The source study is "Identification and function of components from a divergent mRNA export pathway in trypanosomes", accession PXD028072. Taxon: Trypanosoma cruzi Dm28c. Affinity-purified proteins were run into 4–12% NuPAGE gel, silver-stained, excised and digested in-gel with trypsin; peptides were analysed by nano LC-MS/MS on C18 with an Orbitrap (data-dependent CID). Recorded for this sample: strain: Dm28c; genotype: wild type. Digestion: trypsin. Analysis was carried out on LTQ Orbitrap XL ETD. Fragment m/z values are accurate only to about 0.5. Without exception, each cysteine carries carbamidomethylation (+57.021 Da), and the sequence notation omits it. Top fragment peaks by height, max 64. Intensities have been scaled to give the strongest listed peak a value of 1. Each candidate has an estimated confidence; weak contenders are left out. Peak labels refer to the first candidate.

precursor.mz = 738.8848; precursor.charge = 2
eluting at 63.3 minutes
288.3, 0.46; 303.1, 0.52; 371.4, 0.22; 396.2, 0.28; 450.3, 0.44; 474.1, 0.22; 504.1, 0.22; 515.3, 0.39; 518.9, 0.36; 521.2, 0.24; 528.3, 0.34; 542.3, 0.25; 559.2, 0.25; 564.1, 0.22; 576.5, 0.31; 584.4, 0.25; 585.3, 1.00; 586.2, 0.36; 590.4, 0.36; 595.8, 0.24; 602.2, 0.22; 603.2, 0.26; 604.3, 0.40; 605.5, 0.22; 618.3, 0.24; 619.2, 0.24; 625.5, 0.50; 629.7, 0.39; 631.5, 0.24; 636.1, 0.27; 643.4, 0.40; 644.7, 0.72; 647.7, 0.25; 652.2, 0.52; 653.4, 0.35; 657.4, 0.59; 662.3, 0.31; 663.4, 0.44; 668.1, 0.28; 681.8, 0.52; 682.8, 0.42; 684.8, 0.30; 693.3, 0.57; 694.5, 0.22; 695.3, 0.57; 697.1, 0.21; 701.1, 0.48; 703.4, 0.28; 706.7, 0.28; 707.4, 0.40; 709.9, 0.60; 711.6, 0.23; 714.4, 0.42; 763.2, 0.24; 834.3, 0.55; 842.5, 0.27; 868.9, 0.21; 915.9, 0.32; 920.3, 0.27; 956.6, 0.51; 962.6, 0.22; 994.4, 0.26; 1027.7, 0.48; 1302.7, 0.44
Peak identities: [(288.3, "y2 +LR"), (515.3, "y4 +QV"), (643.4, "y5 +Q"), (714.4, "y6 +A"), (842.5, "y7 +Q"), (956.6, "y8 +N"), (1027.7, "y9 +A"), (644.7, "y11++ +LF"), (303.1, "b2 +[+42.0106]-M[+15.9949]L"), (450.3, "b3 +F"), (521.2, "b4 +A"), (834.3, "b7 +NQA"), (962.6, "b8 +Q"), (1302.7, "b11 +QVL"), (625.5, "y5-H2O"), (618.3, "b5-NH3")]
Proposed sequence: [+42.0106]-M[+15.9949]LFANQAQQVLR
Reliability: very high
Mods: acetylation on the N-terminus and oxidation on M1
Molecular formula: C64H105N19O19S
Calculated mass: 1475.7555 Da
Bonds covered: 10 of 11
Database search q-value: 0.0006
Species: Trypanosoma cruzi
Observed mass: 1475.755 Da